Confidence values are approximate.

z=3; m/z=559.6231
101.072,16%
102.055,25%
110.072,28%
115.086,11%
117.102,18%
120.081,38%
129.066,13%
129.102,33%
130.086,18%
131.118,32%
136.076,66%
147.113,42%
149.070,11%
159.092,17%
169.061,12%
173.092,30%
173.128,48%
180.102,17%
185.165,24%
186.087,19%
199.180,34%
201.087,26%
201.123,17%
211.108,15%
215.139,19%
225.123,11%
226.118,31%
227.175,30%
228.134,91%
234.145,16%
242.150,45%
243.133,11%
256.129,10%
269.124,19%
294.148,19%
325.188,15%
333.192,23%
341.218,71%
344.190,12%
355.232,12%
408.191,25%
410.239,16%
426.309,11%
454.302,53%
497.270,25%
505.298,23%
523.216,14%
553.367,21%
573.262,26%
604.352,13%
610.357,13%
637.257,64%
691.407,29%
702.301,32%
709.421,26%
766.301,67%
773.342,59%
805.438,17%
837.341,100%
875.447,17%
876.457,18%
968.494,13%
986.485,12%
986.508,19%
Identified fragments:
- Imm-Q, 101.072
- Imm-E, 102.055
- y1-H2O, 129.102
- y1-NH3, 130.086
- y1, 147.113
- b2-NH3, 211.108
- b2, 228.134
- y2, 294.148
- b3, 341.218
- y3-CH4SO, 344.190
- internal-QLI, 355.232
- y3, 408.191
- a4, 426.309
- b4, 454.302
- y4, 523.216
- b5, 553.367
- y5-CH4SO, 573.262
- y5, 637.257
- y6-CH4SO, 702.301
- b7-H2O, 709.421
- y6, 766.301
- y7-CH4SO, 773.342
- y7, 837.341
Candidate peptides:
- VQLIVSSIAENDNM(ox)K (confidence 0.99)
Molecular formula: C70H121N19O26S; Precursor error: +1.4 ppm; Share of listed intensity explained: 48%; Cleavages seen: 11 of 14; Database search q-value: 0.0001; Measured neutral mass: 1675.847 Da; Order taken from the database: V1-Q2, S6-I8

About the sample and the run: Sample species: Danio rerio. Conditions of this sample: material: larval heads. Digestion of the proteins employed trypsin. The instrument used was Q Exactive. Fragments with a clear isotope pattern were recalculated as singly charged ions.